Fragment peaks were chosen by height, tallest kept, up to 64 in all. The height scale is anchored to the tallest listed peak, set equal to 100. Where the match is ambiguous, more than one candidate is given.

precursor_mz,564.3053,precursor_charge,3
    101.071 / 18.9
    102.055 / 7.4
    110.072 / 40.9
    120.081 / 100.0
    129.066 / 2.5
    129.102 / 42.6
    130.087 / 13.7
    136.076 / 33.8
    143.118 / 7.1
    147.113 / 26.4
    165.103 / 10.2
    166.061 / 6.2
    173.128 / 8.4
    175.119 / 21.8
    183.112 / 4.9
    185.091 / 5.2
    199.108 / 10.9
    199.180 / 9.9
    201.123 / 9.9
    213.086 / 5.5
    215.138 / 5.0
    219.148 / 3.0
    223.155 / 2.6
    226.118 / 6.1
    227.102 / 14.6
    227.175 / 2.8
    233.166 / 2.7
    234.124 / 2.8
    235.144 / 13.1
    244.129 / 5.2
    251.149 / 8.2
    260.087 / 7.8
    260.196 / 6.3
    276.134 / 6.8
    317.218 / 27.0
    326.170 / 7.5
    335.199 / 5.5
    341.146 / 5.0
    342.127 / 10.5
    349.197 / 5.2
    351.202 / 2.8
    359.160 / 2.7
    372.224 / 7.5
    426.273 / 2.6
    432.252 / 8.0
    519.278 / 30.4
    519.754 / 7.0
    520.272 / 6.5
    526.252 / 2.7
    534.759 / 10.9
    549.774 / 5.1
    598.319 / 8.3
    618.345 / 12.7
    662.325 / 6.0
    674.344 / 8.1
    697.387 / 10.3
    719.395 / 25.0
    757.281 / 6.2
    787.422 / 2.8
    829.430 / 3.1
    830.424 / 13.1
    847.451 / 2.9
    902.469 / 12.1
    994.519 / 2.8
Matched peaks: {"147.113": "y1", "260.196": "y2", "317.218": "y3", "519.278": "y5", "618.345": "y6", "719.395": "y7", "847.451": "y8", "994.519": "y9", "129.102": "b2^2+", "372.224": "b3", "235.144": "b4^2+", "598.319": "b5", "697.387": "b6", "349.197": "b6^2+", "130.087": "y1-NH3", "830.424": "y8-NH3", "173.128": "TV-CO internal", "183.112": "TV-H2O internal", "185.091": "DP-CO internal", "199.108": "PE-CO internal", "201.123": "TV internal", "213.086": "DP internal", "227.102": "PE internal", "244.129": "KD internal", "260.087": "SDG internal", "276.134": "FQ internal", "326.170": "PEV internal", "342.127": "DPE internal", "101.071": "imm Q", "102.055": "imm E", "120.081": "imm F"}
Proposed sequence: KKDPEVFQTVSDGLK, probability 0.99
Modified residues: none; Share of listed intensity explained: 64%; Bond coverage: 12 of 14; Taxon: Mus musculus; Measured neutral mass: 1689.894 Da; Order not shown by the fragments: S11-D12

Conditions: Species: Mus musculus. The study asks which hippocampal proteins change during kainate-induced epileptogenesis in mice, and how two putative antiepileptogenic drugs (PSD95BP and the iNOS inhibitor 1400W) modify these changes. Mice received kainic acid or water (control), then PSD95BP, 1400W or vehicle, with n=4 per group. Hippocampi were collected 7 days after status epilepticus for label-free proteomics. The digesting enzyme was trypsin. The peptides were measured on Q Exactive.